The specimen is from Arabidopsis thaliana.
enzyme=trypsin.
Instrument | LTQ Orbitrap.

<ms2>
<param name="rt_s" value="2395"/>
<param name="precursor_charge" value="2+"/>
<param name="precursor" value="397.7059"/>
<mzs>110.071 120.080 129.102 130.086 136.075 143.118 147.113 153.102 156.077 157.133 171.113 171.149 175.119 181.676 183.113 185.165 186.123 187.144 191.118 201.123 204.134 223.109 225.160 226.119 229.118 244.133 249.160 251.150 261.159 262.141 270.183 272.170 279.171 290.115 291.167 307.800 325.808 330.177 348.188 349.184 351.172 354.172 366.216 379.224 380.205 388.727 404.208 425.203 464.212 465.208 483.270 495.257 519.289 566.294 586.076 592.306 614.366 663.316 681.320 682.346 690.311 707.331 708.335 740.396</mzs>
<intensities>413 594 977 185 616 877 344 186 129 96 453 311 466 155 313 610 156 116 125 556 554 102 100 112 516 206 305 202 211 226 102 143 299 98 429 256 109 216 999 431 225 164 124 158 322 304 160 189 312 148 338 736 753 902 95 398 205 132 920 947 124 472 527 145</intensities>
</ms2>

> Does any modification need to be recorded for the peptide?
No, none.

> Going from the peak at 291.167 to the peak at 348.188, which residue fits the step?
Measured gap 57.021 versus residue mass 57.021: a match to glycine (G).

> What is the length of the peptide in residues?
It contains 8 residues.

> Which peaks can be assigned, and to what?
m/z 120.080: immonium F
m/z 129.102: y1-H2O
m/z 130.086: y1-NH3
m/z 147.113: y1
m/z 186.123: y2-H2O
m/z 201.123: a2
m/z 204.134: y2
m/z 229.118: b2
m/z 291.167: y3
m/z 330.177: y4-H2O
m/z 348.188: y4
m/z 495.257: y5
m/z 566.294: y6
m/z 663.316: y7-H2O
m/z 681.320: y7

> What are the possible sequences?
IDAFGSGK (0.99)
Probably co-isolated: LVAVVDKDSSR [z=3] - y1 175.119, y3 349.184, y4 464.212, y5 592.306, y6 707.331